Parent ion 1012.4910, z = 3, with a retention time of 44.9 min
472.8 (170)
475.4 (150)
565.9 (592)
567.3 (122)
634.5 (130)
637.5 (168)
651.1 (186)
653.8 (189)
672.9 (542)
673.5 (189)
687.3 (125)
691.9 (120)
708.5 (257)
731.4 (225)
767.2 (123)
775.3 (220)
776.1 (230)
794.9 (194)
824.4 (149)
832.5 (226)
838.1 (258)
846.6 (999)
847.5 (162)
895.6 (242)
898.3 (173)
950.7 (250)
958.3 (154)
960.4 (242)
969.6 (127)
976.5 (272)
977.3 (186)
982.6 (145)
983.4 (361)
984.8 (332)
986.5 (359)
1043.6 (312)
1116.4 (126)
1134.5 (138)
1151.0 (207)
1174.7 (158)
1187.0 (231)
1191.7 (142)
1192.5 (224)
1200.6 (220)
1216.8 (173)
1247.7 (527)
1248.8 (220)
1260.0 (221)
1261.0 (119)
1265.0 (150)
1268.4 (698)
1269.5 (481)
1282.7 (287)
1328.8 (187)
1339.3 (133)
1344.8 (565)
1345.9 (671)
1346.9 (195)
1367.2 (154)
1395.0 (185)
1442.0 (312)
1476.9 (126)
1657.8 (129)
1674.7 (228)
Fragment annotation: 565.9 (b9^2) | 637.5 (y5) | 672.9 (y12^2) | 708.5 (y6) | 846.6 (b14^2) | 950.7 (y8) | 1043.6 (b18^2) | 1247.7 (y11) | 1248.8 (y11 M+1) | 1268.4 (y22^2) | 1344.8 (y12)
Candidates, best first:
* WTGRPTC[Carbamidomethyl]RDTSC[Carbamidomethyl]VNPPTVQNAYIVSR (confidence 90%)
PTMs: carbamidomethylation on C7 and carbamidomethylation on C12 | Formula: C128H203N41O41S2 | Theoretical neutral mass: 3034.4502 Da | Precursor mass error: +0.3 ppm | Bond coverage: 7 of 25 | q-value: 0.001 | From protein: Complement factor H (CFH, P08603) | Protein positions: 1037-1062 | Measured neutral mass: 3034.451 Da | Order not fixed by the main ion series: W1-R4, P5-D9, T10-N14, P16-V18, Q19-N20, Y22-R26

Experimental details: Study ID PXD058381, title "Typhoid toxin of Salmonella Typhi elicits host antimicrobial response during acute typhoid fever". Sample source (organism): Homo sapiens. Conditions of this sample: material: blood plasma, immunodepleted of 14 abundant proteins. Proteins were proteolysed with trypsin. The spectra come from LTQ Orbitrap Elite, and fragmentation was by CID. Fragments were measured at unit resolution, so match them within 0.5 m/z.